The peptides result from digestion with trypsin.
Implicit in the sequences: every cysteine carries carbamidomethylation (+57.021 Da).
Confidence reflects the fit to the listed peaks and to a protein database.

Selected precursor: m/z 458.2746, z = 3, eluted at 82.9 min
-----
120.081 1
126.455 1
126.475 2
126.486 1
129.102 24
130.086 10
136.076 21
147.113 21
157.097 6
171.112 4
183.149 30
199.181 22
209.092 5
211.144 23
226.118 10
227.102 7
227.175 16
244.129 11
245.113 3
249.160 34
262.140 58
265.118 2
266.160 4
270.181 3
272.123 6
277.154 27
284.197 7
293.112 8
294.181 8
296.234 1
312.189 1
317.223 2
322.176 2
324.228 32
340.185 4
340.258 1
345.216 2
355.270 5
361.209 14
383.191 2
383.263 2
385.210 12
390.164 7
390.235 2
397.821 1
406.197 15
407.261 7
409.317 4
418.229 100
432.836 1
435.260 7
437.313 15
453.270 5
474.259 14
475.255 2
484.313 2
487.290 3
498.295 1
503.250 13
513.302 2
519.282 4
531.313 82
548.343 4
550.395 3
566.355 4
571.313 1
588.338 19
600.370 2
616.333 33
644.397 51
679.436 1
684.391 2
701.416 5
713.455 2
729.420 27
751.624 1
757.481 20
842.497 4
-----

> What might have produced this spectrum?
LYEPILLLGVDK [99%]

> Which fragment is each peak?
{"418.229": "y4", "531.313": "y5", "262.140": "y2", "644.397": "y6", "249.160": "a2", "616.333": "b5", "324.228": "int PIL", "183.149": "int PI-28", "277.154": "b2", "729.420": "b6", "129.102": "y1-18", "211.144": "int PI", "199.181": "int IL-28", "136.076": "imm Y", "147.113": "y1", "757.481": "y7", "588.338": "a5", "227.175": "int IL", "406.197": "b3", "437.313": "int PILL", "361.209": "y3", "503.250": "b4", "385.210": "int LGVD", "244.129": "y2-18", "130.086": "y1-17", "293.112": "int YE", "390.164": "int YEP", "227.102": "int EP", "284.197": "int LLG", "272.123": "int GVD", "157.097": "int GV", "453.270": "int EPIL", "209.092": "int EP-18", "842.497": "b7", "266.160": "y5^2", "340.185": "int EPI", "171.112": "int LG", "550.395": "int PILLL", "245.113": "y2-17", "270.181": "int LGV", "475.255": "a4", "322.176": "int EPI-18", "513.302": "y5-18", "484.313": "y9^2", "383.263": "int LLGV", "265.118": "int YE-28", "340.258": "int ILL"}